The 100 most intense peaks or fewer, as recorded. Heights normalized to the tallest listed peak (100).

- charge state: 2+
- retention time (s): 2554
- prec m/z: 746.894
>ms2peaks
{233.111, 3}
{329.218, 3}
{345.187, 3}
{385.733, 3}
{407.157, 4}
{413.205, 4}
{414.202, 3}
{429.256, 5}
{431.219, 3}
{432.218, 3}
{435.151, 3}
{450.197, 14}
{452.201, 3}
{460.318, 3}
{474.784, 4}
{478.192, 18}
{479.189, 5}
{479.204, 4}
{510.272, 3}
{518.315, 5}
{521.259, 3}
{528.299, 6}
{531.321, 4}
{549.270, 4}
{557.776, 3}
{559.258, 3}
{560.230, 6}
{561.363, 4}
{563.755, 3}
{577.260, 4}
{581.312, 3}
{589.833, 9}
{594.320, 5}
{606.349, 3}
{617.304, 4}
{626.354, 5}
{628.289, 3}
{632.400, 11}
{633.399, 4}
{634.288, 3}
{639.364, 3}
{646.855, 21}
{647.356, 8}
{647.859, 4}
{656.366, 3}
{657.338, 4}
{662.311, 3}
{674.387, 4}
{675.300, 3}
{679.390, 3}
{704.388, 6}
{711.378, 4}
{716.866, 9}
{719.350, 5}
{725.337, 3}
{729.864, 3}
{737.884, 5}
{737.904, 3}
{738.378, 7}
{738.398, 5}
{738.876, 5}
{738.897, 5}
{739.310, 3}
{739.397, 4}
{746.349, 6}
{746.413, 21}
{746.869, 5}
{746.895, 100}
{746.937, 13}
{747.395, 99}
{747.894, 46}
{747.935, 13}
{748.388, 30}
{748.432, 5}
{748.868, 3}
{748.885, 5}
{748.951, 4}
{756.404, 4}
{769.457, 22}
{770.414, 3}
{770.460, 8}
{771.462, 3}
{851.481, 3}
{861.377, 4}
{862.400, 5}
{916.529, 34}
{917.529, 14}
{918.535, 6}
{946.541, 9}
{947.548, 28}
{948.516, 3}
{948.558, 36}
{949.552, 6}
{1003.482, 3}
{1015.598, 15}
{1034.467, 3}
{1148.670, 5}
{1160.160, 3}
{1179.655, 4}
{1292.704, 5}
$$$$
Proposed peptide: AENYVFHATTVLK, probability 99%
Theoretical neutral mass: 1491.7722 Da
Explained intensity: 56%
Bonds covered: 10 of 12
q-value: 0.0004
Measured neutral mass: 1491.773 Da
Order not fixed by the main ion series: T10-V11, L12-K13
What each peak is: 460.318 -> y4; 561.363 -> y5 +T; 632.400 -> y6 +A; 769.457 -> y7 +H; 916.529 -> y8 +F; 1015.598 -> y9 +V; 589.833 -> y10(2+) +Y; 1292.704 -> y11 +N; 646.855 -> y11(2+); 711.378 -> y12(2+) +E; 478.192 -> b4; 577.260 -> b5 +V; 617.304 -> b11(2+); 581.312 -> y10-NH3(2+); 559.258 -> b5-H2O; 560.230 -> b5-NH3; 450.197 -> a4; 549.270 -> a5; 737.884 -> p-H2O(2+); 738.378 -> p-NH3(2+); 746.895 -> p(2+); 407.157 -> internal ENY; 633.399 -> y6 M+1; 647.356 -> y11(2+) M+1; 647.859 -> y11(2+) M+2; 738.876 -> p-NH3(2+) M+1; 747.395 -> p(2+) M+1; 747.894 -> p(2+) M+2; 770.460 -> y7 M+1; 771.462 -> y7 M+2; 917.529 -> y8 M+1; 918.535 -> y8 M+2

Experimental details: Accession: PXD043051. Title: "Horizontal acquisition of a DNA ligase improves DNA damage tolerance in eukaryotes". In terms of species, the sample is from Adineta vaga. Recorded for this sample: material: whole animal soluble protein extract. Proteins were cut into peptides with trypsin. Note that the instrument was timsTOF Pro.